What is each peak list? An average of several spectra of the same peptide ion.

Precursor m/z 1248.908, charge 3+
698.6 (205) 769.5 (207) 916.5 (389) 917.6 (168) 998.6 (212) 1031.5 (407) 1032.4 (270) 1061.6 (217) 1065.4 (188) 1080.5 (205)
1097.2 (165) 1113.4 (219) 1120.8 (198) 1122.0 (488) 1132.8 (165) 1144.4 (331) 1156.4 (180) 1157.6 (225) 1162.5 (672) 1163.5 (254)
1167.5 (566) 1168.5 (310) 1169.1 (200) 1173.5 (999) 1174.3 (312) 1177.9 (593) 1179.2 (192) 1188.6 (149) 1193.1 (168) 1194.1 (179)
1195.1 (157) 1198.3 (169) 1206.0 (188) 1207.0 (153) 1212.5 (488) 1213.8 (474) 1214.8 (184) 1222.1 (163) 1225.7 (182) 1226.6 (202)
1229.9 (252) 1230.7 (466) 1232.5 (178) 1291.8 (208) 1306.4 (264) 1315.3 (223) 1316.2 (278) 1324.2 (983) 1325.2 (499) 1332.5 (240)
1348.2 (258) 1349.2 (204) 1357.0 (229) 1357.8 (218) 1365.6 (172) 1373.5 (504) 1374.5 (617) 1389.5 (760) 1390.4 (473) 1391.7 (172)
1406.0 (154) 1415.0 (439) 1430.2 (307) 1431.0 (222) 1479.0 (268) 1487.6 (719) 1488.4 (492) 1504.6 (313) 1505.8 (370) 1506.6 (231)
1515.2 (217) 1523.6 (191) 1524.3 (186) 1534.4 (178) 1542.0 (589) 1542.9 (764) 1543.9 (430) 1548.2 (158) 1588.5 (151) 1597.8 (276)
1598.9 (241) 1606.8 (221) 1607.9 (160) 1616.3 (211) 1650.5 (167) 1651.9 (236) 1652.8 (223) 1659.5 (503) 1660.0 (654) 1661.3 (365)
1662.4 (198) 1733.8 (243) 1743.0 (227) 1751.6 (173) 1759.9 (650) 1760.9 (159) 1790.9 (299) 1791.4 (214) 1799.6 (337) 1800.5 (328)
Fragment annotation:
769.5	y6
916.5	y7 +F
1031.5	y8 +D
1162.5	y9 +M
1332.5	y11 +GL
1389.5	y12 +G
1606.8	y14 +CN
1374.5	y25²⁺
1487.6	y27²⁺ +NL
1616.3	y29²⁺ +EQ
1660.0	y30²⁺ +S
1759.9	y32²⁺ +SL
1173.5	y32³⁺
998.6	b9
1212.5	b11 +VD
1415.0	b27²⁺
1524.3	b29²⁺ +FA
1597.8	b30²⁺ +F
1799.6	b33²⁺ +QYI
1080.5	b10-NH3
1226.6	b24-H2O²⁺
1790.9	b33-H2O²⁺
917.6	y7+i
1032.4	y8+i
1163.5	y9+i
1390.4	y12+i
1607.9	y14+i
Assignment: LISLSEQNLVDCSHDQGNQGCNGGLMDFAFQYIK, 99%
PTMs: none
Molecular formula: C160H246N44O54S3
Intensity explained: 35%
Bond coverage: 16 of 33
From protein: Procathepsin L (Ctsl, P07154)

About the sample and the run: organism=Rattus norvegicus. Fragmented using CID. Fragment m/z values are accurate only to about 0.5.